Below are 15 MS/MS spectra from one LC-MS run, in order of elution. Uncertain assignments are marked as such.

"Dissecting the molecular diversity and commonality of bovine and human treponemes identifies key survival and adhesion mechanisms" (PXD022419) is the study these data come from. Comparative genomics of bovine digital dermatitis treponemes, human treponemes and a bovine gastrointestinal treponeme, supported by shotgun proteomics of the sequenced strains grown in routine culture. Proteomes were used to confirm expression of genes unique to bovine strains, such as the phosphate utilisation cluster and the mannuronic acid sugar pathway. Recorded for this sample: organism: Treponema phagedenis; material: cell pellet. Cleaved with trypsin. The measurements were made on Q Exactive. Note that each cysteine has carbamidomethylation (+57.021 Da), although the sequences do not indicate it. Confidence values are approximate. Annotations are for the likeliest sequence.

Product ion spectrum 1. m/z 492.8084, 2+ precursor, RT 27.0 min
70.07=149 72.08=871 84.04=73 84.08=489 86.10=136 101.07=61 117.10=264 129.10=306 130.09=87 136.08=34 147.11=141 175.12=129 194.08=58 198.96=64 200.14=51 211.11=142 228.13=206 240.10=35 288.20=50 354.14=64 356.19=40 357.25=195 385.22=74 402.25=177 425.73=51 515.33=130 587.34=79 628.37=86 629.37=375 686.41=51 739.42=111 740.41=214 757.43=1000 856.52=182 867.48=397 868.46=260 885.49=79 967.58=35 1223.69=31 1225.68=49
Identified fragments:
- 147.11: y1 +K
- 357.25: y3 +PL
- 587.34: y5 +TE
- 686.41: y6 +V
- 856.52: y8 +GL
- 628.37: b6
- 129.10: y1-H2O
- 130.09: y1-NH3
- 70.07: imm(P)
- 72.08: imm(V)
- 84.04: imm(E-H2O)
- 84.08: imm(K-NH3)
- 86.10: imm(L/I)
Peptide call: KGLVTEPLK 0.99
Probably mixed in: VQQNINLR/2 at m/z 492.78, with y1 175.12, b2 228.13, y2 288.20, b3 356.19, y3 402.25, y4 515.33, y5 629.37, y6 757.43, y7 885.49

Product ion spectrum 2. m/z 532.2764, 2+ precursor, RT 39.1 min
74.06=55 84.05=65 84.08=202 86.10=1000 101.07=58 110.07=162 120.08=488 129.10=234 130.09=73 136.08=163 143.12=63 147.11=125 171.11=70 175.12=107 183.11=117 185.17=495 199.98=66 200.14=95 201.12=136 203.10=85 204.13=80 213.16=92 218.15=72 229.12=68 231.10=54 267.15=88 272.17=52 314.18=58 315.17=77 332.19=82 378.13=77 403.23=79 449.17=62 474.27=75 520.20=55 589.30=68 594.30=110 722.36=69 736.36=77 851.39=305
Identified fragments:
- 147.11: y1 +K
- 204.13: y2 +G
- 332.19: y3 +Q
- 403.23: y4 +A
- 474.27: y5 +A
- 589.30: y6 +D
- 736.36: y7 +F
- 851.39: y8 +D
- 213.16: b2 +VI
- 129.10: y1-H2O
- 130.09: y1-NH3
- 314.18: y3-H2O
- 315.17: y3-NH3
- 185.17: a2
- 201.12: internal ID-CO
- 229.12: internal ID
- 378.13: internal DFD
- 449.17: internal DFDA
- 84.05: imm(Q-NH3)
- 84.08: imm(K-NH3)
- 86.10: imm(L/I)
- 101.07: imm(Q)
- 120.08: imm(F)
Peptide call: VIDFDAAQGK 0.99

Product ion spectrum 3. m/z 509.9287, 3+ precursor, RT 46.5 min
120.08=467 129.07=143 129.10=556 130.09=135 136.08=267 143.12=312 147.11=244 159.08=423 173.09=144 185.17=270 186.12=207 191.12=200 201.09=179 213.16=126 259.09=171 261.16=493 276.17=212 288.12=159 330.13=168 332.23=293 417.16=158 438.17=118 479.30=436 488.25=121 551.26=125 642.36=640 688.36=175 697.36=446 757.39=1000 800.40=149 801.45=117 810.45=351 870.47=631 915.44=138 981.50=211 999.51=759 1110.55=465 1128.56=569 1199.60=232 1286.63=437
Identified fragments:
- 147.11: y1 +K
- 332.23: y3 +GK
- 479.30: y4 +F
- 642.36: y5 +Y
- 757.39: y6 +D
- 870.47: y7 +I
- 999.51: y8 +E
- 1128.56: y9 +E
- 1199.60: y10 +A
- 1286.63: y11 +S
- 129.07: b2 +AG
- 129.10: y1-H2O
- 130.09: y1-NH3
- 981.50: y8-H2O
- 1110.55: y9-H2O
- 159.08: internal SA
- 173.09: internal AE-CO
- 186.12: internal GK
- 201.09: internal AE
- 259.09: internal EE
- 288.12: internal SAE
- 330.13: internal AEE
- 417.16: internal SAEE
- 120.08: imm(F)
- 136.08: imm(Y)
Peptide call: AGISAEEIDYFGKK 0.99

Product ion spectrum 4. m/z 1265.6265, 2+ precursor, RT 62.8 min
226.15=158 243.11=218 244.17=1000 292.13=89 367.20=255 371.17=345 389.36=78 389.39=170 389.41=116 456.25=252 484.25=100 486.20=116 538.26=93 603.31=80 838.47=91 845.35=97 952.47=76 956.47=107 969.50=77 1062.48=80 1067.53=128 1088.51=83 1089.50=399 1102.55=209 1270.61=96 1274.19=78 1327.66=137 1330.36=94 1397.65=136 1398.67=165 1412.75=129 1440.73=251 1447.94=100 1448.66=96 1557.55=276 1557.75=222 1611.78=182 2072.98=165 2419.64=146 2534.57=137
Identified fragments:
- 367.20: y3 +YGK
- 838.47: y8
- 1067.53: y10 +ND
- 1397.65: y13 +NTD
- 1611.78: y15 +TI
- 244.17: a3
- 1398.67: y13 M+1
Peptide call: ALSEQYQVTINTDNDGTVTIYGK 0.60 or anything else 0.40
Probably mixed in: NQQIAAYLTEHGIPCEVFPDPK/2 at m/z 1264.12, with b2 243.11, b3 371.17, y4 456.25, b4 484.25, y5 603.31, y9 1088.51

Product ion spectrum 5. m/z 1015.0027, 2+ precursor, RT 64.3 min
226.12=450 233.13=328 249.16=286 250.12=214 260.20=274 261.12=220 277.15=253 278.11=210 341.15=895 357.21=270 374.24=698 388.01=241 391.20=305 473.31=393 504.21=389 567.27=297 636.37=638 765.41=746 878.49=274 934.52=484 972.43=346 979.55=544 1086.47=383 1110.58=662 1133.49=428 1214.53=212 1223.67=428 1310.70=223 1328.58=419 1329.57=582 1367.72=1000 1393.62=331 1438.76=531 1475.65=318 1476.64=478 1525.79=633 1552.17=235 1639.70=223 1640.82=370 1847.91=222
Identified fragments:
- 260.20: y2 +LK
- 374.24: y3 +N
- 473.31: y4 +V
- 636.37: y5 +Y
- 765.41: y6 +E
- 878.49: y7 +I
- 979.55: y8 +T
- 1110.58: y9 +M
- 1223.67: y10 +L
- 1310.70: y11 +S
- 1367.72: y12 +G
- 1438.76: y13 +A
- 1525.79: y14 +S
- 1640.82: y15 +D
- 261.12: b2 +YP
- 504.21: b4 +QD
- 1393.62: b13
- 357.21: y3-NH3
- 1847.91: y17-H2O
- 1133.49: b11-H2O
- 233.13: a2
- 226.12: internal PQ
- 341.15: internal PQD
Peptide call: YPQDSAGSLMTIEYVNLK 0.99
Probably mixed in: LYNYFNQNYQNMFNR/2 at m/z 1014.95, with b2 277.15, b3 391.20, y4 567.27, y7 972.43, y8 1086.47, y9 1214.53, y10 1328.58, y11 1475.65

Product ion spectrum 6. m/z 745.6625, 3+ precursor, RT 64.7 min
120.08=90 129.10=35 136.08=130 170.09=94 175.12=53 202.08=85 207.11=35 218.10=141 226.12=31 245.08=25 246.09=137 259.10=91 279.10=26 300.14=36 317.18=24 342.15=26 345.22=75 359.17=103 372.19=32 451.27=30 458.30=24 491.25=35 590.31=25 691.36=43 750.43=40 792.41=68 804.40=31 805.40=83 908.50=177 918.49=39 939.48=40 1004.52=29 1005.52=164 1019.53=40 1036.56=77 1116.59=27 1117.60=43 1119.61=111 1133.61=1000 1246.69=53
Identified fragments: none made
Peptide call: none found
Part of the spectrum fits: NMLPQGTWILYR/2 at m/z 746.39, with y1 175.12, b2 246.09, b3 359.17, y3 451.27, y5 750.43, y7 908.50, y8 1036.56, y9 1133.61, y10 1246.69

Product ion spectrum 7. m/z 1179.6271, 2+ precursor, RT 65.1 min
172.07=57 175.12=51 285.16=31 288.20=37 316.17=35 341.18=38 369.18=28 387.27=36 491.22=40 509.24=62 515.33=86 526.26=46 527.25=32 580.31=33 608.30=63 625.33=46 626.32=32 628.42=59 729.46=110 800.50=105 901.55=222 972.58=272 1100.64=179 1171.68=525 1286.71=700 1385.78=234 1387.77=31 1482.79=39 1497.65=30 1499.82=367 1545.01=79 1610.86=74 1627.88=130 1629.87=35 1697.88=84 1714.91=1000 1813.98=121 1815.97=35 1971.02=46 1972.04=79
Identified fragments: none made
Peptide call: no confident match

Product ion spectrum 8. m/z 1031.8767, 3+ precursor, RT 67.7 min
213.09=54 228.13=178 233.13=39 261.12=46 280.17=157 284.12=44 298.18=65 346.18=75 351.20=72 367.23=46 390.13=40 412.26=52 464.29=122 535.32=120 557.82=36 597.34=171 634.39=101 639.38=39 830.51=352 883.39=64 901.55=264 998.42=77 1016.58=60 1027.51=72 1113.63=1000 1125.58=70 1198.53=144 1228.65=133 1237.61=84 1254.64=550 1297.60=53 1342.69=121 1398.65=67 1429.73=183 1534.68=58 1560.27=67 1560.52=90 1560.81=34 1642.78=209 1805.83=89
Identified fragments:
- 351.20: y3 +GFK
- 464.29: y4 +L
- 535.32: y5 +A
- 634.39: y6 +V
- 367.23: y7^2 +V
- 830.51: y8 +P
- 901.55: y9 +A
- 1016.58: y10 +D
- 1113.63: y11 +P
- 1228.65: y12 +D
- 1342.69: y13 +N
- 1429.73: y14 +S
- 228.13: b2 +NI
- 412.26: b4 +AL
- 639.38: b6 +NL
- 1125.58: b10
- 1254.64: b11 +E
- 1237.61: b11-NH3
- 213.09: internal DP
- 280.17: internal PVT-H2O
- 284.12: internal PDA
- 298.18: internal PVT
Peptide call: NIALNLDKNEEPVTLSNDPDAPVVALGFK 0.99

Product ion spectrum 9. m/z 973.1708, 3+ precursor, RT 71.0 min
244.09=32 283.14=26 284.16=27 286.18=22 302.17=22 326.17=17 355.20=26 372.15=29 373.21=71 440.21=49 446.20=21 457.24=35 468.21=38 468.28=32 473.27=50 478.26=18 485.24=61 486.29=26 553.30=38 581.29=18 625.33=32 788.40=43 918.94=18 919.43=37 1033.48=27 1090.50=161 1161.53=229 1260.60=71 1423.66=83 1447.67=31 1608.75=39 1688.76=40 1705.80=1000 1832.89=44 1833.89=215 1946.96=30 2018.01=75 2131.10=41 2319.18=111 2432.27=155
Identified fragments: none made
Peptide call: no reliable match
Part of the spectrum fits: GAENILSTIAIKPGQYVAGNMYFTTTR/3 at m/z 972.83, with b4 372.15, y4 478.26, b5 485.24, y5 625.33, y6 788.40, y7 919.43, y8 1033.48, y9 1090.50, y10 1161.53, y11 1260.60, y12 1423.66, y14 1608.75, y15 1705.80, y16 1833.89, y18 2018.01, y19 2131.10, y21 2319.18, y22 2432.27

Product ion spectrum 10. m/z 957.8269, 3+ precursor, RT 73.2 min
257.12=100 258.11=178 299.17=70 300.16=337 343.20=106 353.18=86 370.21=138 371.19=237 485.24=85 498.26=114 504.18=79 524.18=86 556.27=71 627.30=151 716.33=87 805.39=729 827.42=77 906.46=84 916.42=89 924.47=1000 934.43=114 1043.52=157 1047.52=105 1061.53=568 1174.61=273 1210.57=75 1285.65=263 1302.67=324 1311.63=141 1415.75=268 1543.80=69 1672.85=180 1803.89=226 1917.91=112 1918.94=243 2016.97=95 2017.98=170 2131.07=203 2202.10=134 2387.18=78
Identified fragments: none made
Peptide call: none found
Part of the spectrum fits: IADALNAALVDMEQIQIHPTVEYTSK/3 at m/z 957.49, with b3 300.16, b4 371.19, y4 498.26, y5 627.30, y8 924.47, y9 1061.53, y10 1174.61, y11 1302.67, y12 1415.75, y13 1543.80, y14 1672.85, y15 1803.89, y18 2131.07, y19 2202.10, y21 2387.18

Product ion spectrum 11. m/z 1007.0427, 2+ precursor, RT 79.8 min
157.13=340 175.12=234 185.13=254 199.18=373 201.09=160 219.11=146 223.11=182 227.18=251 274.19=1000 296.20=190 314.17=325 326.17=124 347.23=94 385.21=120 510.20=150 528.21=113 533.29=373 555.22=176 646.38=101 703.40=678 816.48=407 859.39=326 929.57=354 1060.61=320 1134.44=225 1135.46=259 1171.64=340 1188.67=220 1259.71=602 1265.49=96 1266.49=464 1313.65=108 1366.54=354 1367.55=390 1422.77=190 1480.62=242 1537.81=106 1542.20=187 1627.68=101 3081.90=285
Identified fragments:
- 347.23: y3 +TVK
- 533.29: y5 +GE
- 646.38: y6 +L
- 703.40: y7 +G
- 816.48: y8 +L
- 929.57: y9 +L
- 1060.61: y10 +M
- 1188.67: y11 +Q
- 1259.71: y12 +A
- 1422.77: y13 +Y
- 227.18: b2 +LI
- 1537.81: b14
- 1171.64: y11-NH3
- 296.20: b3-H2O
- 199.18: a2
- 528.21: internal SYNY
Peptide call: LISYNYAQMLLGLGETVK 0.99

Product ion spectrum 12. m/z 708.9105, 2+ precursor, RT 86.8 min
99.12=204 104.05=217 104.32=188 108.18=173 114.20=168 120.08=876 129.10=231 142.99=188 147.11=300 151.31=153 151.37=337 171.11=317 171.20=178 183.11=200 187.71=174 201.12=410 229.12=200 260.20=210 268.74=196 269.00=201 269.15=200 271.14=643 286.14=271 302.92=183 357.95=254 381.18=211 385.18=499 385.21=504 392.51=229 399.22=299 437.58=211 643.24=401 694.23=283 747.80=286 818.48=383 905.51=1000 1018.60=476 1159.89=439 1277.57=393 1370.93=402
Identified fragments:
- 147.11: y1 +K
- 260.20: y2 +I
- 818.48: y8
- 905.51: y9 +S
- 1018.60: y10 +L
- 171.11: b2 +LG
- 399.22: b4 +LD
- 129.10: y1-H2O
- 286.14: internal GLD
- 104.05: imm(M)
Peptide call: LGLDLSGGMSIIIK 0.90

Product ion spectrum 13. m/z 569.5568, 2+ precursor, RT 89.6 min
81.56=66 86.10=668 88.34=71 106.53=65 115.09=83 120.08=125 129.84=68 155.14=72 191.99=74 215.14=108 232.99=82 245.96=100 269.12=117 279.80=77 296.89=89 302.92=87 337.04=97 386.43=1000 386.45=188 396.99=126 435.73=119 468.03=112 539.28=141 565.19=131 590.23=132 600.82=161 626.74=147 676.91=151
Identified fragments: none made
Peptide call: no confident match

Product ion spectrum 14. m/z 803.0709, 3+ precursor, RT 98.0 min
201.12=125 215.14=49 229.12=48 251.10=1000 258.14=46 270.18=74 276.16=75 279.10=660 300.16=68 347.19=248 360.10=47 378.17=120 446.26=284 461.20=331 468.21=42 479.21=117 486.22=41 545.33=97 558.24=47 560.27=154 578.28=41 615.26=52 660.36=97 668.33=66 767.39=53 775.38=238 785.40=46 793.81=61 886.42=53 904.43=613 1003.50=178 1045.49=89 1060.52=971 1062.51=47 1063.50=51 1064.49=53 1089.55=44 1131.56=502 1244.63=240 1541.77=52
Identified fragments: none made
Peptide call: unidentified

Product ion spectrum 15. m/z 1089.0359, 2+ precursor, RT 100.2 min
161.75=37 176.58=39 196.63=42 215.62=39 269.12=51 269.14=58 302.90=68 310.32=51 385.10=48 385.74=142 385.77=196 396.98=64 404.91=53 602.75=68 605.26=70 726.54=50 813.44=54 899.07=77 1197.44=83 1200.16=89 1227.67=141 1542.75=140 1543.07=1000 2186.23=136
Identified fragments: none made
Peptide call: not identified